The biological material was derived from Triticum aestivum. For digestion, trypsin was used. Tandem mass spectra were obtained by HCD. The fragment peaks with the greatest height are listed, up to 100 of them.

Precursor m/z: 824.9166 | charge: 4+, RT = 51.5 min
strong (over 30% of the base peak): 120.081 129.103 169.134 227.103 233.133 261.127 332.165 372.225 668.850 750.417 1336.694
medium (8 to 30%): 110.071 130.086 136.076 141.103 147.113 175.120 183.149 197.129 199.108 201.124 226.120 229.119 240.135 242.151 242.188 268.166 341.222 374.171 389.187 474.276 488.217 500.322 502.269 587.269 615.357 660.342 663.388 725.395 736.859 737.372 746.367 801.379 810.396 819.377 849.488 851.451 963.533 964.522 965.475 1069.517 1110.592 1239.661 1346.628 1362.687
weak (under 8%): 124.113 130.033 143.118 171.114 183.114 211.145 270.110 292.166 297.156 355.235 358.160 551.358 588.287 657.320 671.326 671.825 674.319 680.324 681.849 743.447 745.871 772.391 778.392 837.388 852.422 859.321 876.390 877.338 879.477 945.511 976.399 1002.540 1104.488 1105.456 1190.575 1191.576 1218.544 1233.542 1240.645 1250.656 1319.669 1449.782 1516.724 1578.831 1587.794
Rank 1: M[Oxidation]LAGLLKPDTM[Oxidation]EGTEVEIPEFNVSYKPQK [0.99]
Modified residues: oxidation on M1 and oxidation on M11
Matched intensity: 72%
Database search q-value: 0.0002
Observed mass: 3295.637 Da
Peaks accounted for: 233.13: a2 | 1336.69: y11 | 129.10: y1-18 | 261.13: b2 | 668.85: y11^2 | 372.23: y3 | 332.17: b3 | 750.42: y6 | 227.10: internal PE | 120.08: imm. F | 197.13: b2-64 | 229.12: internal EV | 963.53: y8 | 1110.59: y9 | 488.22: internal PEFN | 268.17: b3-64 | 502.27: b5 | 136.08: imm. Y | 500.32: y4 | 147.11: y1 | 199.11: internal PE-28 | 374.17: internal PEF | 849.49: y7 | 242.19: internal LK | 242.15: y4-17^2 | 201.12: internal EV-28 | 615.36: b6 | 183.15: internal IP-28 | 226.12: internal PQ | 801.38: b15-18^2 | 389.19: b4 | 130.09: y1-17 | 810.40: b15^2 | 660.34: y11-17^2 | 663.39: y5 | 736.86: b14-18^2 | 746.37: b14^2 M+1 | 474.28: a5 | 725.40: y12^2 | 1319.67: y11-17 | 358.16: internal EVE | 674.32: internal PEFNVS | 143.12: internal GL-28 | 1449.78: y12 | 171.11: internal GL | 211.15: internal IP | 551.36: b6-64 | 355.24: internal LAGL | 1578.83: y13 | 743.45: b7 | 745.87: b14^2 | 945.51: y8-18 | 292.17: internal YK